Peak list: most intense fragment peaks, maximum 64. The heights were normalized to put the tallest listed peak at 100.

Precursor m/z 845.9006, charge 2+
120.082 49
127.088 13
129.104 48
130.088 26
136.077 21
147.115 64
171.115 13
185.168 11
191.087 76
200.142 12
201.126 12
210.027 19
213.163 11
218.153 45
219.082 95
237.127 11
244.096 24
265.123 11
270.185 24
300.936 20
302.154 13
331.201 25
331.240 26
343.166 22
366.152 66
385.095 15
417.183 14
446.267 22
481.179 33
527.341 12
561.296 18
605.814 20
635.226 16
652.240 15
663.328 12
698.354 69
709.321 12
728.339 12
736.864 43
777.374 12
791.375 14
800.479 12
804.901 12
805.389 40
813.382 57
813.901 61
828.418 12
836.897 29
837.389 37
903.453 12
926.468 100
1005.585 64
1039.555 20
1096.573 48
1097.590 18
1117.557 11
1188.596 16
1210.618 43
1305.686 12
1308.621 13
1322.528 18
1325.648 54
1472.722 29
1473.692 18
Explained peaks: 147.115 -> y1 | 218.153 -> y2 | 331.240 -> y3 | 446.267 -> y4 | 561.296 -> y5 | 698.354 -> y6 | 813.382 -> y7 | 926.468 -> y8 | 1039.555 -> y9 | 1096.573 -> y10 | 1210.618 -> y11 | 605.814 -> y11 2+ | 1325.648 -> y12 | 663.328 -> y12 2+ | 1472.722 -> y13 | 736.864 -> y13 2+ | 219.082 -> b2 | 366.152 -> b3 | 481.179 -> b4 | 652.240 -> b6 | 129.104 -> y1-H2O | 130.088 -> y1-NH3 | 200.142 -> y2-H2O | 201.126 -> y2-NH3 | 1308.621 -> y12-NH3 | 302.154 -> b3-CH4SO | 417.183 -> b4-CH4SO | 635.226 -> b6-NH3 | 191.087 -> a2 | 813.901 -> prec-CH4SO 2+ | 836.897 -> prec-H2O 2+ | 837.389 -> prec-NH3 2+ | 171.115 -> int. GI | 120.082 -> immonium F
Proposed peptide: M[Oxidation]AFDNGILDHDDLAK, very high
Modifications: oxidation on M1
Molecular formula: C72H111N19O26S
Calculated mass: 1689.7668 Da
Precursor mass error: +11.7 ppm
Share of listed intensity explained: 71%
Cleavages seen: 13 of 14
Protein: Uncharacterized protein (C122C_1866, A0ABP2AZ52)
Position in protein: 13-27
Order taken from the database: M1-A2

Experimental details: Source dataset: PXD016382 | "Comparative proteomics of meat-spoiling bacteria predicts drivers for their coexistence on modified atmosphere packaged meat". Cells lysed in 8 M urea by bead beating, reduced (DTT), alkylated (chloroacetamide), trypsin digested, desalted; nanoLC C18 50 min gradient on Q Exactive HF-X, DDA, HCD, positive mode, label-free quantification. Recorded for this sample: material: bacterial cells; medium: meat simulation medium; time: exponential growth phase. Digested with trypsin. Acquisition details: instrument Q Exactive HF-X, fragmentation HCD.